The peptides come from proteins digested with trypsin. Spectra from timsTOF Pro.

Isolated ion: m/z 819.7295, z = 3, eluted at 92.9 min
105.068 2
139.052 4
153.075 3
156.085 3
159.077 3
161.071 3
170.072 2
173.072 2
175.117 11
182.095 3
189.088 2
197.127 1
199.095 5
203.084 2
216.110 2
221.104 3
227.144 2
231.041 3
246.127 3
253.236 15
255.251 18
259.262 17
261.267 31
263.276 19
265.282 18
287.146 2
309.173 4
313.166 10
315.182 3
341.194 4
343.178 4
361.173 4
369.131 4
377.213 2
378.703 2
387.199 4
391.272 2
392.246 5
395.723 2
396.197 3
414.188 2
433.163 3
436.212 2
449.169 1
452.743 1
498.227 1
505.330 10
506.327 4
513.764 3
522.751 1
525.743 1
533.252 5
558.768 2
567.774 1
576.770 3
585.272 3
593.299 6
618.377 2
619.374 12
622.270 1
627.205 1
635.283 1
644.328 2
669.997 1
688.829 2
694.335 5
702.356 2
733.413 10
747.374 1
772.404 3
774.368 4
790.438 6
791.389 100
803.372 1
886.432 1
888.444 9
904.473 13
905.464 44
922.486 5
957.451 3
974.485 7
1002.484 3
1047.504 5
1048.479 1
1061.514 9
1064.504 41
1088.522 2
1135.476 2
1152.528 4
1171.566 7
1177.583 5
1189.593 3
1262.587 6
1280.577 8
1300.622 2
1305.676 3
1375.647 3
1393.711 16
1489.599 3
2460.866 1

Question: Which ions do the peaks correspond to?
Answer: 175.117 (y1), 189.088 (internal TS), 377.213 (y3), 392.246 (b1), 396.197 (y7^2), 452.743 (y8^2), 505.330 (b2), 619.374 (b3), 644.328 (y11-H2O^2), 694.335 (y6), 733.413 (b4), 774.368 (y7-NH3), 790.438 (b5), 791.389 (y7), 888.444 (b6-NH3), 904.473 (y8), 905.464 (b6), 1048.479 (b7-NH3), 1064.504 (y9), 1152.528 (b8), 1177.583 (y10), 1262.587 (b9-H2O), 1280.577 (b9), 1375.647 (b10-H2O)

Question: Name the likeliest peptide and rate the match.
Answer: [TMTpro]-SINNGDC[Carbamidomethyl]SQLC[Carbamidomethyl]LPTSETTR
P(correct): 99%